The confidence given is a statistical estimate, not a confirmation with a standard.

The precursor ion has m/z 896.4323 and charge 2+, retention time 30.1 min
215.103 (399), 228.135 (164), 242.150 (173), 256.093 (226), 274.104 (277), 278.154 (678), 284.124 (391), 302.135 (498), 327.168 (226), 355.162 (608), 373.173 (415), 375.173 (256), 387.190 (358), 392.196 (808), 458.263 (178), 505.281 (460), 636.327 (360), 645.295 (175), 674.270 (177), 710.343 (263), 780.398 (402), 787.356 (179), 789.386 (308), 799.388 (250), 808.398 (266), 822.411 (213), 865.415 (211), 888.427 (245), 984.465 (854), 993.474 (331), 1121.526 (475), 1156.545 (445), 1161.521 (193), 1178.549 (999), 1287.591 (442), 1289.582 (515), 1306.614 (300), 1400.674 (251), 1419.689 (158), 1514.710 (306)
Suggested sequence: VDSALQGHGQYMLNMK
Confidence in the match: 0.99
PTMs: none; Molecular formula: C76H122N22O24S2; Monoisotopic mass: 1790.8444 Da; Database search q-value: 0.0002; Stretches of unproven order: V1-D2, M15-K16
What each peak is: b2 = 215.103; internal LN = 228.135; internal LQ = 242.150; internal DSA-H2O = 256.093; internal DSA = 274.104; y2 = 278.154; b3-H2O = 284.124; b3 = 302.135; b4-H2O = 355.162; b4 = 373.173; y3-NH3 = 375.173; internal DSAL = 387.190; y3 = 392.196; y4 = 505.281; y5 = 636.327; y11-NH3^2 = 645.295; y12^2 = 710.343; a8 = 780.398; y14^2 = 789.386; y6 = 799.388; b8 = 808.398; b9 = 865.415; y8 = 984.465; b10 = 993.474; y9 = 1121.526; b11 = 1156.545; y10-NH3 = 1161.521; y10 = 1178.549; b12 = 1287.591; y11-NH3 = 1289.582; y11 = 1306.614; b13 = 1400.674; y12 = 1419.689; b14 = 1514.710

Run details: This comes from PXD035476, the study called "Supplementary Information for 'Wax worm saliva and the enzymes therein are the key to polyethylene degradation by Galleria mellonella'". The specimen is from Galleria mellonella. Digest: trypsin. These spectra were measured on Q Exactive HF.